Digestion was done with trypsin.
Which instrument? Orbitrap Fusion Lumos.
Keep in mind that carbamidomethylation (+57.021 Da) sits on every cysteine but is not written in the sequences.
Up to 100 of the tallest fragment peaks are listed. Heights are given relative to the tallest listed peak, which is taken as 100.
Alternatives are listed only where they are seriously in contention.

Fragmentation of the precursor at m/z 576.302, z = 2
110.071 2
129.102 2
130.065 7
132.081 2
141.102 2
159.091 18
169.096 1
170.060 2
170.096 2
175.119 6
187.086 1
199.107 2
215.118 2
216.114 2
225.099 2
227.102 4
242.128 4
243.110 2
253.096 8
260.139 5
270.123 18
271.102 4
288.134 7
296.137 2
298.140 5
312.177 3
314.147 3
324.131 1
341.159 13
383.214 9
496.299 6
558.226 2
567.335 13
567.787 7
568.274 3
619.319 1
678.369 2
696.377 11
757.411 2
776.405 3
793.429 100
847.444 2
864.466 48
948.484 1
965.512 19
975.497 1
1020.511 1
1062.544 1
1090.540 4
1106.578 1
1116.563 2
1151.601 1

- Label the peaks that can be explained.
  793.43 (y7) | 864.47 (y8) | 965.51 (y9) | 270.12 (b2-H2O) | 159.09 (imm W) | 341.16 (b3-H2O) | 567.34 (y5) | 696.38 (y6) | 383.21 (y3) | 567.79 (prec-NH3^2+) | 288.13 (b2) | 175.12 (y1) | 496.30 (y4) | 260.14 (a2) | 298.14 (int(APE)) | 227.10 (int(PE)) | 312.18 (y2) | 776.41 (y7-NH3) | 110.07 (imm H) | 199.11 (int(PE-CO)) | 678.37 (y6-H2O) | 141.10 (int(AP-CO)) | 847.44 (y8-NH3) | 169.10 (int(AP)) | 948.48 (y9-NH3) | 619.32 (int(PEAIAH))

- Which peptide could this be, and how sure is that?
  WTAPEAIAHR
How sure: very high, 99%

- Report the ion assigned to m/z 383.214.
  At m/z 383.214 the ion is y3, which denotes the last 3 residues (AHR), charge 1+.